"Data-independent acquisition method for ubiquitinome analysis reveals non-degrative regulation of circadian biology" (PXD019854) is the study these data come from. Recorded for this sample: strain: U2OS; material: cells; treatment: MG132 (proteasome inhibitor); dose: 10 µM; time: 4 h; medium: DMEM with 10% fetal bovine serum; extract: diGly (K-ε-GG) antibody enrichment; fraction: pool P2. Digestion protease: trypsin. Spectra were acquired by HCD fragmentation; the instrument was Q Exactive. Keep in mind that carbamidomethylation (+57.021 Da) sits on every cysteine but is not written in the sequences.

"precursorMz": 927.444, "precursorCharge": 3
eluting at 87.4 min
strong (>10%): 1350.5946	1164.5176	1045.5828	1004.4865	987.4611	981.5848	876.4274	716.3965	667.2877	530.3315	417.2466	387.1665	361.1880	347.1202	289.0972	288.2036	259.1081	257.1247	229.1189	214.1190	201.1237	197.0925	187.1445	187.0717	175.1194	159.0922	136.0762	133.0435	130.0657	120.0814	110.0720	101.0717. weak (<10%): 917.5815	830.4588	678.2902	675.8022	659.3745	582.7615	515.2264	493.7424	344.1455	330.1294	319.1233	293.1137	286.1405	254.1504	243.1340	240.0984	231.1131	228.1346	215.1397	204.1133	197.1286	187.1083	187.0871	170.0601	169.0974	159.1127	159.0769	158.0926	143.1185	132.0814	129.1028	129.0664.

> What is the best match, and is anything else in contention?
1. VNFK[+114.0429]QVDDLASVWCQCGELELR [confident]

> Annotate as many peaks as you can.
101.07 (imm(Q)); 120.08 (imm(F)); 133.04 (imm(C(cam))); 158.09 (y1-NH3); 159.08 (int AS); 159.09 (imm(W)); 159.11 (int SV-CO); 169.10 (int SV-H2O); 175.12 (y1); 187.07 (int GE); 187.11 (int SV); 197.09 (b2-NH3); 201.12 (int DL-CO); 214.12 (b2); 215.14 (int EL-CO); 228.13 (int QV); 229.12 (int DL); 243.13 (int EL); 288.20 (y2); 289.10 (int CQ); 319.12 (int WC-CO); 330.13 (int VDD); 344.15 (int DDL); 347.12 (int WC); 361.19 (b3); 417.25 (y3); 493.74 (y8-H2O²⁺); 530.33 (y4); 582.76 (y9²⁺); 659.37 (y5); 667.29 (y10-NH3²⁺); 675.80 (y10²⁺); 716.40 (y6); 830.46 (b6); 876.43 (y7); 987.46 (y8-NH3); 1004.49 (y8); 1164.52 (y9); 1350.59 (y10)

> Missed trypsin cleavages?
It has none.

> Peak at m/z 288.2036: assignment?
Ion y2 is the peak at m/z 288.2036: the last 2 residues (LR), charge 1+.